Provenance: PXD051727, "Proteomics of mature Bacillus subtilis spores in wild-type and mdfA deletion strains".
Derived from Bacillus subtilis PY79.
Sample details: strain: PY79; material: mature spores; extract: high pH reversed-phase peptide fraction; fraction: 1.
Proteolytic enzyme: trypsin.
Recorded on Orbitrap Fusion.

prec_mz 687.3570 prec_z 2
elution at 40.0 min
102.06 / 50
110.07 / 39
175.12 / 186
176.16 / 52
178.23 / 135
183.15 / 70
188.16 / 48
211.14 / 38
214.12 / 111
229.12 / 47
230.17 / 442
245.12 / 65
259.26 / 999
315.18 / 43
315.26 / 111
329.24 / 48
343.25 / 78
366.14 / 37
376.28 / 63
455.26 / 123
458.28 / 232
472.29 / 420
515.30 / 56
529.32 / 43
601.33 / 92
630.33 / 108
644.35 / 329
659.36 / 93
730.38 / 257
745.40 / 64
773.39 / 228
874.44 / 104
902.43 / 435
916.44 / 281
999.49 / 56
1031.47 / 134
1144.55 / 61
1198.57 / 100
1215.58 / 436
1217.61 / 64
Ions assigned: 175.12 is y1, 472.29 is y4, 601.33 is y5, 730.38 is y6, 916.44 is y8, 1031.47 is y9, 343.25 is b1, 458.28 is b2, 529.32 is b3, 644.35 is b4, 773.39 is b5, 902.43 is b6, 999.49 is b7, 245.12 is y2-17, 455.26 is y4-17, 315.26 is a1, 745.40 is a5, 874.44 is a6, 183.15 is internal PL-28, 211.14 is internal PL, 102.06 is E immonium, 230.17 is cleaved tag
Best candidate: (tmt)-IDADEEPLSR
Probability correct: 99%
PTMs: a TMT 6/10/11-plex tag on the N-terminus | Theoretical neutral mass: 1372.7037 Da | Intensity explained: 60% | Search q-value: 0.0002 | From protein: Uncharacterized protein YebC (yebC, O34341) | Stretches of unproven order: L8-S9